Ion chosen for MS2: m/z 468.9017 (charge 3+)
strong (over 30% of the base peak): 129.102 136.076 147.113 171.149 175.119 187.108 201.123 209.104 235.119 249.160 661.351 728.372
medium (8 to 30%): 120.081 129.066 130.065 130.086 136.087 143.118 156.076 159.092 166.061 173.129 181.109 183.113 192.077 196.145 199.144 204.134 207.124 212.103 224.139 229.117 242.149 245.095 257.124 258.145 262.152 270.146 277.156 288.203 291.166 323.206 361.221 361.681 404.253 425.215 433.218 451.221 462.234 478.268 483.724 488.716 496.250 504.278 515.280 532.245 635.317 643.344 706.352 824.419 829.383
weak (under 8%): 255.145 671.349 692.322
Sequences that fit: {"EVIPHHTEWEK": "probable"}
PTMs: none | Elemental formula: C64H93N17O19 | Intensity explained: 19% | Cleavages seen: 7 of 10 | From protein: Long-chain specific acyl-CoA dehydrogenase, mitochondrial (Acadl, P51174) | Species: Mus musculus | Specificity: one end was not made by the enzyme | Residues the ladder does not order: E1-V2, T7-E8, W9-E10
Identified fragments: y1+ (147.113) | y3+ (462.234) | y5+ (692.322) | y6+ (829.383) | y7++ (483.724) | y8++ (532.245) | b2+ (229.117) | y1-H2O+ (129.102) | y1-NH3+ (130.086) | y2-H2O+ (258.145) | a2+ (201.123) | immonium W (159.092)

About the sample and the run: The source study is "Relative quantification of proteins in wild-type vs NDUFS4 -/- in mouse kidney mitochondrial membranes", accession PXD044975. Organism of origin: Mus musculus. Recorded for this sample: material: kidney mitochondrial membranes; genotype: wild type; health: healthy; time: age 4-5 weeks. The protease used was trypsin. Mass spectrometer Q Exactive HF, fragmentation HCD.